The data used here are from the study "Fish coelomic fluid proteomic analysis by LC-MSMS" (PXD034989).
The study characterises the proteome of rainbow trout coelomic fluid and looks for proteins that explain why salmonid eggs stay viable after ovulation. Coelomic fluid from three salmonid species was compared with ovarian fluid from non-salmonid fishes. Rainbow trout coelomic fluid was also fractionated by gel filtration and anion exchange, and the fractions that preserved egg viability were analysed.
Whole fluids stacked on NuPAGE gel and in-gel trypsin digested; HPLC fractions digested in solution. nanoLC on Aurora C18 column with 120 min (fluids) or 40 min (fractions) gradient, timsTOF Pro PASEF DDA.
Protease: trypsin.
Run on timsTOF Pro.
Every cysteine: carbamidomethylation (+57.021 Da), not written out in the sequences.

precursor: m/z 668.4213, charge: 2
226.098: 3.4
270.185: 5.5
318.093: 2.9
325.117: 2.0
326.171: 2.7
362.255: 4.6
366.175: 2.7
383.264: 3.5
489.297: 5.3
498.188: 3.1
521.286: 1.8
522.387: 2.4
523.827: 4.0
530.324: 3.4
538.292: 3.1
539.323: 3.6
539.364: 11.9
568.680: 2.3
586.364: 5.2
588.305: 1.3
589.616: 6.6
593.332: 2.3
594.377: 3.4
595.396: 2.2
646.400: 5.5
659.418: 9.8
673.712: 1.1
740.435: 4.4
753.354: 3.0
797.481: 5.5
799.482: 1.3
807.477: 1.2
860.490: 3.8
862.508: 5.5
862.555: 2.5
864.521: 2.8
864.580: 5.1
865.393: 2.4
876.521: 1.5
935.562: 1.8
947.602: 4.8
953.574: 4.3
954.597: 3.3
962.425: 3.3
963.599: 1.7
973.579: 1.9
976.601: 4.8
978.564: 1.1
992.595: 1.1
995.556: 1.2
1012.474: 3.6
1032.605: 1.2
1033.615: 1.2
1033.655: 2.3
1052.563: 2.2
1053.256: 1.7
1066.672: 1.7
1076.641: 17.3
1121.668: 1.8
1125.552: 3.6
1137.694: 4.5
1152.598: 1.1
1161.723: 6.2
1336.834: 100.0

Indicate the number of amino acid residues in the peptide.
12 residues in total.

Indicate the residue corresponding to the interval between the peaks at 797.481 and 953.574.
Gap of 156.093 observed, consistent with residue mass 156.101 for arginine (R).

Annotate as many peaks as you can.
797.481 is y7, 953.574 is y8, 1137.694 is y10, 383.264 is b4, 539.364 is b5, 862.508 is b8, 1076.641 is b10, 935.562 is y8-18, 586.364 is b11-18^2, 659.418 is p-18^2

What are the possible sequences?
* VVALRPPELTIK, probability 0.99

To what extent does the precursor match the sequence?
Calculated m/z: 668.4216; error: -0.4 ppm.

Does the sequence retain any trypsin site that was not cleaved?
No site was missed.

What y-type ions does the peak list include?
y7, y8 and y10.

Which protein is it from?
protein-glutamine gamma-glutamyltransferase (LOC113042740, A0A6P6JAX4, Carassius auratus), residues 620 to 631; the same sequence is also encoded elsewhere (other genes: 5).